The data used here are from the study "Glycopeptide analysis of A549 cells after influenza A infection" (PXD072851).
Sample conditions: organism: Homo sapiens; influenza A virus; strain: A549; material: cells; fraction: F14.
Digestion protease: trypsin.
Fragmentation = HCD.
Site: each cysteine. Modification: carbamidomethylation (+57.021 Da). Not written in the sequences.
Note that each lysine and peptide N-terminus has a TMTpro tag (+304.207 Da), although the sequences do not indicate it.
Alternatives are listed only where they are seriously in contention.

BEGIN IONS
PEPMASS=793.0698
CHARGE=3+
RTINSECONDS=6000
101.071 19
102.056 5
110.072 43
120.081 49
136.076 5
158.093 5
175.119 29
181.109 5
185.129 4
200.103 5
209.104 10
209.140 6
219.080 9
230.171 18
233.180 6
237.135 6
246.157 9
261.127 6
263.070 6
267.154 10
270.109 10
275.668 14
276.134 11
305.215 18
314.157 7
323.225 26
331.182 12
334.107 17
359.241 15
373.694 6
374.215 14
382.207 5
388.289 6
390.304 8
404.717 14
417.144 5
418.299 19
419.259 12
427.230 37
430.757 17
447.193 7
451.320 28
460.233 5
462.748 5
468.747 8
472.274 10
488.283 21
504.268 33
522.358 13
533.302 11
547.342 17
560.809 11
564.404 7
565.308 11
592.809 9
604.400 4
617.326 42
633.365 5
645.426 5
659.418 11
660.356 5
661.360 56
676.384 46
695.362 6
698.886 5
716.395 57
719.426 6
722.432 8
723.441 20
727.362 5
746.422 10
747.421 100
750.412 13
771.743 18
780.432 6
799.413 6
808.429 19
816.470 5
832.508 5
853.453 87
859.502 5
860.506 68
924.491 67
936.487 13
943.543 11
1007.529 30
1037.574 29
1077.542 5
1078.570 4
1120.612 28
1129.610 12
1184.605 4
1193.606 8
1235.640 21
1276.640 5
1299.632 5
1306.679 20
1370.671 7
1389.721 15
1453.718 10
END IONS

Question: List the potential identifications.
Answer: {"LEEALM(+15.99)ADM(+15.99)LAHVEELAR": "90%"}

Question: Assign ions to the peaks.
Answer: y1 = 175.119, y2 = 246.157, y3 = 359.241, y4 = 488.283, y5 = 617.326, y6 = 716.395, y7 = 853.453, y7(2+) = 427.230, y8 = 924.491, y8(2+) = 462.748, y9 = 1037.574, y10 = 1184.605, y10(2+) = 592.809, y11 = 1299.632, y12 = 1370.671, b1 = 418.299, b2 = 547.342, b3 = 676.384, b4 = 747.421, b5 = 860.506, b7 = 1078.570, b8 = 1193.606, b10 = 1453.718, y1-NH3 = 158.093, y10-CH4SO = 1120.612, y10-CH4SO(2+) = 560.809, y11-CH4SO = 1235.640, y12-CH4SO = 1306.679, b6-CH4SO = 943.543, b8-CH4SO = 1129.610, b9-CH4SO = 1276.640, b10-CH4SO = 1389.721, a1 = 390.304, a4 = 719.426, a5 = 832.508, parent-CH4SO(3+) = 771.743, int(AH-CO) = 181.109, int(AL) = 185.129, int(AH) = 209.104, int(HV-CO) = 209.140, int(M(+15.99)A) = 219.080, int(HV) = 237.135, int(LM(+15.99)) = 261.127, int(DM(+15.99)) = 263.070, int(M(+15.99)AD) = 334.107, int(LM(+15.99)AD) = 447.193, imm(E) = 102.056, imm(H) = 110.072, intact tag = 305.215

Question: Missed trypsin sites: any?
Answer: None.

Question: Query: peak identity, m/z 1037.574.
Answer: mz=1037.574; ion=y9; description=the last 9 residues (LAHVEELAR), charge 1+